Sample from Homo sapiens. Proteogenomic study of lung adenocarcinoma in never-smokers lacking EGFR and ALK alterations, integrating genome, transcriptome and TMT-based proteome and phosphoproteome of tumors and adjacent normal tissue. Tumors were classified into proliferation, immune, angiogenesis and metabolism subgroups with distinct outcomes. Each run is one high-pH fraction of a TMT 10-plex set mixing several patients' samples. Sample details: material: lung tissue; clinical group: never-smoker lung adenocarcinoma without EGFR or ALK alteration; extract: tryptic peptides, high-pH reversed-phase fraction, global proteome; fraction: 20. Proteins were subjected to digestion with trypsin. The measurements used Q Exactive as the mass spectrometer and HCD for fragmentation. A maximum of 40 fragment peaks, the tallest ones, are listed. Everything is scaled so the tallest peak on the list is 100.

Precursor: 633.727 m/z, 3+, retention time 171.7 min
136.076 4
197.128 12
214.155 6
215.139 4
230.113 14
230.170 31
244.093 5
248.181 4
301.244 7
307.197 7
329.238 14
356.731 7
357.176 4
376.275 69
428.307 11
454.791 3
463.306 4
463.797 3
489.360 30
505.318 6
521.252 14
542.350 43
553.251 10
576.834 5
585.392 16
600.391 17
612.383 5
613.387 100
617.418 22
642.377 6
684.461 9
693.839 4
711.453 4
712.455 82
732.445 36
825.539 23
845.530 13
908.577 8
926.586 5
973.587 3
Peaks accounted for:
197.128 LT-H2O internal
215.139 LT internal
230.113 TQ internal
230.170 tag ion
244.093 DQ internal
301.244 a1
329.238 b1
357.176 QID internal
376.275 y1
428.307 b2
489.360 y2
542.350 b3
585.392 a4
600.391 y3-NH3
613.387 b4
617.418 y3
684.461 a5
712.455 b5
732.445 y4
825.539 b6
845.530 y5
908.577 b7-H2O
926.586 b7
973.587 y6
Putative peptide: [TMT6plex]-VVNAVLTQIDQIK[TMT6plex]
Est. probability: 99%
PTMs: a TMT 6/10/11-plex tag on the N-terminus and a TMT 6/10/11-plex tag on K13; Monoisotopic mass: 1898.1606 Da; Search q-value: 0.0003; Protein's organism: Homo sapiens; Measured neutral mass: 1898.159 Da; Order not fixed by the main ion series: none